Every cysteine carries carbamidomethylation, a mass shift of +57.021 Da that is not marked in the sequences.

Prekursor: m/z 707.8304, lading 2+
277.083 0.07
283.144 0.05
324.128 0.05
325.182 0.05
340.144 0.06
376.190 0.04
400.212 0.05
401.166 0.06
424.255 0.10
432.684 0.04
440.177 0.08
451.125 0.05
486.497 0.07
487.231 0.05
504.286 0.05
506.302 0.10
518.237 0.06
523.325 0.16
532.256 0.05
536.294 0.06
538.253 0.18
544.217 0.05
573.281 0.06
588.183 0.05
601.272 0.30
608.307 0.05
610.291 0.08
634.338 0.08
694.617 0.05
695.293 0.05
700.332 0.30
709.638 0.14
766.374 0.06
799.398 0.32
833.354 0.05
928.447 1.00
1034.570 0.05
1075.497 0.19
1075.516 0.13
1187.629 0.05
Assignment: M(+15.99)EPNLVVEFYAS (confidence 99%)
Modified residues: oxidation on M1; Cleavages seen: 6 of 11; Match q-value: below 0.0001; Organism: Caulobacter vibrioides; Neutral mass: 1413.646 Da; Residues the ladder does not order: M1-E2, P3-L5, Y10-S12
Ion assignments: 277.083 b2, 340.144 y3, 424.255 int. PNLV, 440.177 int. EFY, 523.325 int. PNLVV, 601.272 b5, 700.332 b6, 799.398 b7, 928.447 b8, 1075.516 b9

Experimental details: The sample was prepared from Caulobacter vibrioides NA1000. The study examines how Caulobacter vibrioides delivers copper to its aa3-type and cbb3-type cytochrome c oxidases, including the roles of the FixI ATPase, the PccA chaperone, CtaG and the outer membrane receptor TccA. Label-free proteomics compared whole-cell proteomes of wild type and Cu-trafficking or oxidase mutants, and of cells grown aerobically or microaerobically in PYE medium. Recorded for this sample: strain: NA1000; material: whole cells. Proteolysis: trypsin. Instrument for these spectra: timsTOF Pro.